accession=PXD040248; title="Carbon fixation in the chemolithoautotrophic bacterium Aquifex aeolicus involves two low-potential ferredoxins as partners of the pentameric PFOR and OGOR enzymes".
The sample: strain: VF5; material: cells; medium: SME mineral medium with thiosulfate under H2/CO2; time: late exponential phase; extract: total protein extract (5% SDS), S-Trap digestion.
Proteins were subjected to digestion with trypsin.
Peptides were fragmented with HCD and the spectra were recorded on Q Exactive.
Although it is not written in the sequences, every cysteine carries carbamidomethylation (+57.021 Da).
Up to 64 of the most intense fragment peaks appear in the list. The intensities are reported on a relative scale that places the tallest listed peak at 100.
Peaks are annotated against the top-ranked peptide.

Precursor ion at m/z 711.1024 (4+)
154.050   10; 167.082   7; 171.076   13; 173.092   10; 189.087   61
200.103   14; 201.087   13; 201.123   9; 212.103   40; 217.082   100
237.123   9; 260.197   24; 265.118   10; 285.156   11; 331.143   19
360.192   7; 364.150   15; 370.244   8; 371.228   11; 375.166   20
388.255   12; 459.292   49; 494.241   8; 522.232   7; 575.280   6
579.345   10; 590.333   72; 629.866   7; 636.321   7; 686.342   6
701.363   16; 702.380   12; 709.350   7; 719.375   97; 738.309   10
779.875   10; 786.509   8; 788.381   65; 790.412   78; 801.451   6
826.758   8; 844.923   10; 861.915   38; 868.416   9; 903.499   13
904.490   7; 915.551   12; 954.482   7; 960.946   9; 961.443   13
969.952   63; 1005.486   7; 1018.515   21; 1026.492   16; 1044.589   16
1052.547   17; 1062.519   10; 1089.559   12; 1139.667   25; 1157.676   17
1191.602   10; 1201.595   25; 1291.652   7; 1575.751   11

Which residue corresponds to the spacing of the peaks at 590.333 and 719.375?
Spacing 129.042 -> glutamate (E), residue mass 129.043.

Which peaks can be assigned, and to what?
260.20 → y_2 +LK
388.26 → y_3 +Q
459.29 → y_4 +A
590.33 → y_5 +M
719.38 → y_6 +E
360.19 → y_6 2+
790.41 → y_7 +A
903.50 → y_8 +L
1018.52 → y_9 +D
1089.56 → y_10 +A
1291.65 → y_12 +TT
954.48 → y_17 2+
1052.55 → y_19 2+ +PV
826.76 → y_22 3+ +PNY
217.08 → b_2 +SE
364.15 → b_3 +F
738.31 → b_6 +PNY
969.95 → b_17 2+
1026.49 → b_18 2+ +L
370.24 → y_3-H2O
371.23 → y_3-NH3
701.36 → y_6-H2O
960.95 → b_17-H2O 2+
961.44 → b_17-NH3 2+
189.09 → a_2
173.09 → TA internal
200.10 → AQ internal
201.09 → AE internal
212.10 → PN internal
331.14 → MAQ internal
375.17 → PNY internal
522.23 → FPNY internal

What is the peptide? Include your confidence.
SEFPNYPVHLHTQTTADLAEMAQLK (firm)